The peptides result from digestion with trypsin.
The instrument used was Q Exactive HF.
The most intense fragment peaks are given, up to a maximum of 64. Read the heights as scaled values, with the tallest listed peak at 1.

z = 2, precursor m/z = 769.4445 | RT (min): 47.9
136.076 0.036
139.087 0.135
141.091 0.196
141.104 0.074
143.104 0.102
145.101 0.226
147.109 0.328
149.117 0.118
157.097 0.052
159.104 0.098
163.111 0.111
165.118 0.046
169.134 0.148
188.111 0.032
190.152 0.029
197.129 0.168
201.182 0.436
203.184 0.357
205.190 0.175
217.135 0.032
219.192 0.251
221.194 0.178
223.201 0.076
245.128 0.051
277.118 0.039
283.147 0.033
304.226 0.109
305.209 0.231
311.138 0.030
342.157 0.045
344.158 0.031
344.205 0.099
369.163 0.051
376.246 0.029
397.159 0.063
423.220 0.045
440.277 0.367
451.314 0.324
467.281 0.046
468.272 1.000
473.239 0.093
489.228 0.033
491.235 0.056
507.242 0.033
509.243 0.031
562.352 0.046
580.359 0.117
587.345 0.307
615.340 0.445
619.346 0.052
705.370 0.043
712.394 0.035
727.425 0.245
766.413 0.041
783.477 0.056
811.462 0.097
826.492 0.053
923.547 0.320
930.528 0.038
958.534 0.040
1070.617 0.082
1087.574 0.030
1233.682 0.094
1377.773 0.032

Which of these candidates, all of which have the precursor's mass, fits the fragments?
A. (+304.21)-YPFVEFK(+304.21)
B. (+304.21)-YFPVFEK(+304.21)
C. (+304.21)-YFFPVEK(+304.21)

Which one? B, (+304.21)-YFPVFEK(+304.21). Matched b and y fragment ions: 8 for A, 12 for B and 8 for C.

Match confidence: 99%
Ions assigned:
468.27	b1+
615.34	b2+
440.28	a1+
451.31	y1+
923.55	y5+
587.35	a2+
727.43	y3+
305.21	intact tag
197.13	int PV
169.13	int PV-CO
580.36	y2+
811.46	b4+
473.24	int PVFE
1070.62	y6+
826.49	y4+
245.13	int FP
562.35	y2-H2O+
958.53	b5+
277.12	int FE
136.08	Imm-Y
712.39	b3+
217.14	int FP-CO
1087.57	b6+